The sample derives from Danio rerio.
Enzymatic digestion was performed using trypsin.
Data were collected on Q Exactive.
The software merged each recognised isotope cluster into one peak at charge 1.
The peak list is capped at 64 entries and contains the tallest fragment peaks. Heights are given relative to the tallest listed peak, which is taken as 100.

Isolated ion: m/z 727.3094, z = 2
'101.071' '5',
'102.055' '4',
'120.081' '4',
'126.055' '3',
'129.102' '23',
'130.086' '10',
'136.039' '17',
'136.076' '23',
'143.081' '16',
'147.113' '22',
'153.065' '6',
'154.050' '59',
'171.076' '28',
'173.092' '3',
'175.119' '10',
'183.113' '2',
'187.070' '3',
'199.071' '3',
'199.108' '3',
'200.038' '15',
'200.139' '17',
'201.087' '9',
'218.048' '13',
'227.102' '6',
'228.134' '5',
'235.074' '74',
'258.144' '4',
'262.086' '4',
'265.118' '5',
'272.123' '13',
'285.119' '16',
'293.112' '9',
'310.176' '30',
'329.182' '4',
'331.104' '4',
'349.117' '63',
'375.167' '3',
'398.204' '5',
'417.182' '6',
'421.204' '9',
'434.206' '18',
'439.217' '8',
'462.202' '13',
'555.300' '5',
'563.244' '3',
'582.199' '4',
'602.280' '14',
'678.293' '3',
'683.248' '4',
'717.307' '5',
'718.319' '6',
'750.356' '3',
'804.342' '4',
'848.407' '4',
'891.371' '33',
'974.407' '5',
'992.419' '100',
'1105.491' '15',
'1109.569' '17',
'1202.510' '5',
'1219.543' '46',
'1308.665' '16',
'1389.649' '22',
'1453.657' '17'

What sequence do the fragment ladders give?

The precursor m/z of 727.3094 at charge 2+ translates to a neutral mass of 1452.604 Da.

Reading the y ions from the C-terminus, with water plus a proton (19.018) as the start:
y1 147.113: +128.095 = K
y2 310.176: +163.063 = Y
y3 439.217: +129.041 = E
y4 602.280: +163.063 = Y
y5 717.307: +115.027 = D
y6 804.342: +87.035 = S
y7 891.371: +87.029 = S
y8 992.419: +101.048 = T
y10 1219.543: +227.124 = a gap, perhaps A + R, or L/I + N, or Q + V
What remains between the final y ion and the whole peptide (MH+)? 234.07 = a gap, perhaps M(+15.99) + S

The b ladder begins at 1.007 (a proton) and is read from the N-terminus:
b2 235.074: +234.067 = a gap, perhaps M(+15.99) + S
b3 349.117: +114.043 = N
b4 462.202: +113.085 = L/I
b5 563.244: +101.042 = T

That gives [234.067 Da]NLTSSDYEYK; these steps do not settle the rest. Any L could be I.

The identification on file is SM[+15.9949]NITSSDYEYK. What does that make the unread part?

SM[+15.9949] weighs 234.067, for the gap of 234.067.
Calculated mass 1452.608 Da; observed 1452.604 Da.

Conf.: 0.99
Fragment matches: 102.055 [immonium E]; 129.102 [y1-H2O+]; 130.086 [y1-NH3+]; 136.076 [immonium Y]; 147.113 [y1+]; 171.076 [b2-CH4SO+]; 200.139 [internal NI-CO]; 228.134 [internal NI]; 235.074 [b2+]; 262.086 [internal M[+15.9949]N]; 265.118 [internal YE-CO]; 285.119 [b3-CH4SO+]; 293.112 [internal YE]; 310.176 [y2+]; 329.182 [internal NIT]; 331.104 [b3-H2O+]; 349.117 [b3+]; 375.167 [internal M[+15.9949]NI]; 398.204 [b4-CH4SO+]; 421.204 [y3-H2O+]; 434.206 [a4+]; 439.217 [y3+]; 462.202 [b4+]; 563.244 [b5+]; 602.280 [y4+]; 717.307 [y5+]; 804.342 [y6+]; 891.371 [y7+]; 974.407 [y8-H2O+]; 992.419 [y8+]; 1202.510 [y10-NH3+]; 1219.543 [y10+]